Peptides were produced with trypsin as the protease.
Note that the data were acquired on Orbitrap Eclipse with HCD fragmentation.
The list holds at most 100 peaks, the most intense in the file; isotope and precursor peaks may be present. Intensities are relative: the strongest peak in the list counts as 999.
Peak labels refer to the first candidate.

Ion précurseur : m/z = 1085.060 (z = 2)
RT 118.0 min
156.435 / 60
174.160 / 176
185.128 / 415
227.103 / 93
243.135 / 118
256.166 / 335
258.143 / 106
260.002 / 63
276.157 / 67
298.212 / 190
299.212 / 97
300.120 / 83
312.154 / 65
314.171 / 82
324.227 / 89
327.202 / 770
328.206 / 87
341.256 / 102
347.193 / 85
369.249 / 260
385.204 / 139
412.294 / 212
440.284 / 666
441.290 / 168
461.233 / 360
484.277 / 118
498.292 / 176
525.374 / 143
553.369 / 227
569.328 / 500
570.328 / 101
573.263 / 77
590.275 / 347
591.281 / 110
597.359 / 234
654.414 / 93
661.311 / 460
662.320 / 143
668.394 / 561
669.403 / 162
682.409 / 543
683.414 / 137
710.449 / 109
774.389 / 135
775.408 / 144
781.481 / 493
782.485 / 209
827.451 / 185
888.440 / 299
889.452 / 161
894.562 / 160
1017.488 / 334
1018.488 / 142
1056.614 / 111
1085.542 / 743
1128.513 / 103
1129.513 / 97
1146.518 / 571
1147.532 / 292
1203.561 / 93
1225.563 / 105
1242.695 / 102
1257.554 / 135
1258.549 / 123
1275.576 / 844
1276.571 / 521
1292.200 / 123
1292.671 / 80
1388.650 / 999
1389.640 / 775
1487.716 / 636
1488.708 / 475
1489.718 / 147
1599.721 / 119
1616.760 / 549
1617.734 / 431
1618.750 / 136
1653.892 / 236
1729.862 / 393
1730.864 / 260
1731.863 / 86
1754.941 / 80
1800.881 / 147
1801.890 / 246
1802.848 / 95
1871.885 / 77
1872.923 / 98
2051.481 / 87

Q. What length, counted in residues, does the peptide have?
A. Its length is 20 residues.

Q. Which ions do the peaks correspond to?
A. y2 +EK 276.157 | y3 +A 347.193 | y4 +N 461.233 | y5 +E 590.275 | y6 +A 661.311 | y7 +L 774.389 | y8 +N 888.440 | y9 +E 1017.488 | y10 +E 1146.518 | y11 +E 1275.576 | y12 +L 1388.650 | y13 +V 1487.716 | y14 +E 1616.760 | y15 +L 1729.862 | y16 +A 1800.881 | b2 +IA 185.128 | b3 +I 298.212 | b4 +A 369.249 | b5 +A 440.284 | b6 +L 553.369 | b7 +E 682.409 | b8 +V 781.481 | b9 +L 894.562 | y2-18 258.143 | y10-18 1128.513 | y11-18 1257.554 | y14-17 1599.721 | a4 341.256 | a6 525.374 | a7 654.414 | int LE 243.135 | int AIA 256.166 | int ALE 314.171 | int AIAA 327.202 | int AALE 385.204 | int AIAA 13C 328.206 | b5 13C 441.290 | y5 13C 591.281 | y6 13C 662.320 | b7 13C 683.414 | b8 13C 782.485 | y8 13C 889.452 | y9 13C 1018.488 | y10-18 13C 1129.513 | y10 13C 1147.532 | y11-18 13C 1258.549 | y11 13C 1276.571 | y13 13C 1488.708 | y13 13C2 1489.718 | y15 13C 1730.864 | y15 13C2 1731.863 | y16 13C 1801.890

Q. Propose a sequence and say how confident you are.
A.
- IAIAALEVLEEENLAENAEK	99%

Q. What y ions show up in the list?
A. y2, y3, y4, y5, y6, y7, y8, y9, y10, y11, y12, y13, y14, y15 and y16.

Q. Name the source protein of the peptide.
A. Ornithine aminotransferase (Oat, G3HVE0), residues 332 to 351.

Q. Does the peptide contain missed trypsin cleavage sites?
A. No missed sites.